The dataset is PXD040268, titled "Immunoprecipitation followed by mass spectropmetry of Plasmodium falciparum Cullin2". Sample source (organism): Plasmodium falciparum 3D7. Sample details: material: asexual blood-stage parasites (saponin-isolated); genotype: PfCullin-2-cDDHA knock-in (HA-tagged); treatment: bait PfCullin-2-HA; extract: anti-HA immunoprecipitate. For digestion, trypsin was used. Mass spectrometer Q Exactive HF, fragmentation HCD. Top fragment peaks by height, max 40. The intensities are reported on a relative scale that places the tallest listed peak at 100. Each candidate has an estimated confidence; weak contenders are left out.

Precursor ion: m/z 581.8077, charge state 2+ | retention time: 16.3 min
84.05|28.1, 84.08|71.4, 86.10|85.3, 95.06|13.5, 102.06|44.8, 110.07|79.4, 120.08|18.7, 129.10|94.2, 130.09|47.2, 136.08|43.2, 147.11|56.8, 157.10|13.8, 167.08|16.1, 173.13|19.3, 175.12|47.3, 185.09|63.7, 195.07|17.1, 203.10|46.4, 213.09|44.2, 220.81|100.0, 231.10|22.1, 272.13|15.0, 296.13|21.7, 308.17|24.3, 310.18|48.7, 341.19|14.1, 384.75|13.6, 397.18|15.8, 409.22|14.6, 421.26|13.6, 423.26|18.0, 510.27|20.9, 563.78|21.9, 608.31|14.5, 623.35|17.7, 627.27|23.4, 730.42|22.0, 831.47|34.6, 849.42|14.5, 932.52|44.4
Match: [Acetyl]-STTTGHIIYK
Posterior probability: 85%
Modifications: acetylation on the N-terminus
Calculated mass: 1161.6030 Da
Precursor error: -1.8 ppm
Share of listed intensity explained: 65%
Bonds covered: 7 of 9
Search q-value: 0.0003
Neutral mass: 1161.601 Da
Peaks accounted for: imm(K-NH3) (84.08); imm(L/I) (86.10); a1 (102.06); imm(H) (110.07); y1-H2O (129.10); y1-NH3 (130.09); imm(Y) (136.08); y1 (147.11); a2 (203.10); b2-H2O (213.09); b2 (231.10); int GHI (308.17); y2 (310.18); int TTGH (397.18); int TGHI (409.22); int GHII (421.26); y3 (423.26); b6 (627.27); y6 (730.42); y7 (831.47); y8 (932.52)